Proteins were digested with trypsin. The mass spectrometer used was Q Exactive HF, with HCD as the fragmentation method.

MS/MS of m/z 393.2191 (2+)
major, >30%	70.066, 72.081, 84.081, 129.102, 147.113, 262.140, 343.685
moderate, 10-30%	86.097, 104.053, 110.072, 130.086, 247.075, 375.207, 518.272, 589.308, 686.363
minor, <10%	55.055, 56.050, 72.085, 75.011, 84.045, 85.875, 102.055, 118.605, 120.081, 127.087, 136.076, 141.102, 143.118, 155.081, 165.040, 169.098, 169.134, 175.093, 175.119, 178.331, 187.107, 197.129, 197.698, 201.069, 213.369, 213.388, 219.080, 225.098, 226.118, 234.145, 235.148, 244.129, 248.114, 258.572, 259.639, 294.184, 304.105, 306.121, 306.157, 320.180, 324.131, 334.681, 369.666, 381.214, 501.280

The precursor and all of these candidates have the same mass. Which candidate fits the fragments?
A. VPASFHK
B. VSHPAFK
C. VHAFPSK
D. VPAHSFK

D; VPAHSFK. b and y ions matched in the spectrum: 7 for A, 5 for B, 4 for C and 9 for D.

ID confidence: firm
Peak identities: imm. P at 70.066 | imm. V at 72.081 | imm. K-NH3 at 84.081 | imm. H at 110.072 | imm. F at 120.081 | y1-H2O+ at 129.102 | y1-NH3+ at 130.086 | int PA-CO at 141.102 | y1+ at 147.113 | int PA at 169.098 | a2+ at 169.134 | b2+ at 197.129 | int HS at 225.098 | y4++ at 259.639 | y2+ at 294.184 | int PAH at 306.157 | y6-H2O++ at 334.681 | y6++ at 343.685 | y3+ at 381.214 | y4+ at 518.272 | y5+ at 589.308 | y6+ at 686.363